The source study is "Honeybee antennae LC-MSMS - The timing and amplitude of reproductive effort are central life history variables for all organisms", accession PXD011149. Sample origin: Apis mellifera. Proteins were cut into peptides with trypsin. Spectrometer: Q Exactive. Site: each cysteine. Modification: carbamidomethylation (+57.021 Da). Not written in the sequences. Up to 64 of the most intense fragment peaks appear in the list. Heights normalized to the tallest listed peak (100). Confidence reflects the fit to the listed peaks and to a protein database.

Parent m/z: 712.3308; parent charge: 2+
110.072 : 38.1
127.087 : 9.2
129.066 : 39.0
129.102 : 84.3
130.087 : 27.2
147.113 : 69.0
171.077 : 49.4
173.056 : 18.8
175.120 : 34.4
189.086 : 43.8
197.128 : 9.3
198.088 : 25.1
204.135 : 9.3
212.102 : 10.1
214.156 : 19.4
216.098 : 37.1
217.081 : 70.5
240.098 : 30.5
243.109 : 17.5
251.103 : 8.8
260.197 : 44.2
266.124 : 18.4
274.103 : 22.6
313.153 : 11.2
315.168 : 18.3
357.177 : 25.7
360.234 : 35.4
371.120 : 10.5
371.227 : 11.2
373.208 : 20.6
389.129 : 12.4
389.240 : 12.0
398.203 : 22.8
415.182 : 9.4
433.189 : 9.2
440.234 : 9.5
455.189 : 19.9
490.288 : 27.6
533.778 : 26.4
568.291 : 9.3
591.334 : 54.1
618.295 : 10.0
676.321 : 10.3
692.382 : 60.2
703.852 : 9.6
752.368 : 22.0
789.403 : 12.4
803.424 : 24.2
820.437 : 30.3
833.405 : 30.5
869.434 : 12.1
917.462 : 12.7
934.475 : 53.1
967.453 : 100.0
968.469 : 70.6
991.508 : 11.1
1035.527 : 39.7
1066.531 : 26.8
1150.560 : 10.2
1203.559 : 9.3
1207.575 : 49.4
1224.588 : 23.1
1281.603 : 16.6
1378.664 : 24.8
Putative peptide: TDGDTNQTTTEIK (confidence 99%)
Modifications: none | Monoisotopic mass: 1422.6474 Da | Organism: Apis mellifera | Neutral mass: 1422.647 Da | Stretches of unproven order: T1-D2
Assigned peaks: y1 +K at 147.113 | y2 +I at 260.197 | y3 +E at 389.240 | y4 +T at 490.288 | y5 +T at 591.334 | y6 +T at 692.382 | y7 +Q at 820.437 | y8 +N at 934.475 | y9 +T at 1035.527 | y10 +D at 1150.560 | y11 +G at 1207.575 | b2 +TD at 217.081 | b3 +G at 274.103 | b4 +D at 389.129 | y1-H2O at 129.102 | y1-NH3 at 130.087 | y3-H2O at 371.227 | y7-NH3 at 803.424 | y8-NH3 at 917.462 | b4-H2O at 371.120 | a2 at 189.086 | internal TTTE at 433.189